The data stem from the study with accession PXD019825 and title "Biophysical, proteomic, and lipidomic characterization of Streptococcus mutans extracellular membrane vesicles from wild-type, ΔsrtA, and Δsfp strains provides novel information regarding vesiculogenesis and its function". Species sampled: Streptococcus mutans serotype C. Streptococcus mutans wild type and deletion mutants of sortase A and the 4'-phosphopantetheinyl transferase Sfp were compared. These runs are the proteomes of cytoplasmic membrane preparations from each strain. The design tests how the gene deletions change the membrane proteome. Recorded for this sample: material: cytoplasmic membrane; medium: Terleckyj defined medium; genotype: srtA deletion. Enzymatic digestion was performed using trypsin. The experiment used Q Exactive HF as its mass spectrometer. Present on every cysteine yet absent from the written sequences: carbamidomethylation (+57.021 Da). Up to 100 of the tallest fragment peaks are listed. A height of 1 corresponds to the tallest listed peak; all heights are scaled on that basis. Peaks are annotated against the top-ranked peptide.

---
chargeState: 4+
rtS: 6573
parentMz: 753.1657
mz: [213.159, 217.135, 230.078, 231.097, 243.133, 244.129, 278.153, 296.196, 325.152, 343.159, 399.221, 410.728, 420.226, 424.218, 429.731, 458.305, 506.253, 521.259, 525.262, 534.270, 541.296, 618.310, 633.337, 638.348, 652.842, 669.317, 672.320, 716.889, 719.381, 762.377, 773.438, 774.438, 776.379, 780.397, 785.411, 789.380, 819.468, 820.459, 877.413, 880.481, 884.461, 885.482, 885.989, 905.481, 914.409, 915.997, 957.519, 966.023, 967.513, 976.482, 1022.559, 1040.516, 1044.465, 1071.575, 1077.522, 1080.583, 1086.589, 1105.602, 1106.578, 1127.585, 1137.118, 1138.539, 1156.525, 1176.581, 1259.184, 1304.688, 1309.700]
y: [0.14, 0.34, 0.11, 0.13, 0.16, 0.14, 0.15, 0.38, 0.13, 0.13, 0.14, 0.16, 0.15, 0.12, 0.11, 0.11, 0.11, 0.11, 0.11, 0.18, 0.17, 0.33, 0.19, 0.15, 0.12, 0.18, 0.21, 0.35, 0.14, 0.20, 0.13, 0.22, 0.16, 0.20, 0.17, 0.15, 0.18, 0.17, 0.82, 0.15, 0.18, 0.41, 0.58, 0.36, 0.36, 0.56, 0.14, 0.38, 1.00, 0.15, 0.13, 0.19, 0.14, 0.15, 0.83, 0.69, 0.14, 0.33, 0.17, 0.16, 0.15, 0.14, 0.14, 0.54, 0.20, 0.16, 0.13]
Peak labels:
- y2 +MK, 278.15
- y4 +AA, 420.23
- y5 +N, 534.27
- y6 +V, 633.34
- y7 +E, 762.38
- y8 +D, 877.41
- y9 +V, 976.48
- y10 +T, 1077.52
- y11 +V, 1176.58
- y12 +K, 1304.69
- y12^2+, 652.84
- y13^2+ +K, 716.89
- y16^2+ +VLD, 880.48
- y17^2+ +A, 916.00
- y20^2+ +ELV, 1086.59
- y21^2+ +T, 1137.12
- y23^3+ +SV, 820.46
- y26^3+ +PTG, 905.48
- b3 +VPV, 296.20
- b7, 638.35
- b10 +VTE, 967.51
- b11 +L, 1080.58
- int(LV), 213.16
- int(TE), 231.10
- int(EL), 243.13
- int(DK), 244.13
- int(EVN-H2O), 325.15
- int(EVN), 343.16
- int(AVLD), 399.22
Best hit: VPVPTGSVTELVAVLDKKVTVDEVNAAMK
P(correct): 0.99
Competing matches: none
PTMs: none; Chemical formula: C133H229N33O43S; Calculated monoisotopic mass: 3008.6468 Da; Precursor error: -4.3 ppm; Order not shown by the fragments: V1-V3, P4-G6, V14-D16, M28-K29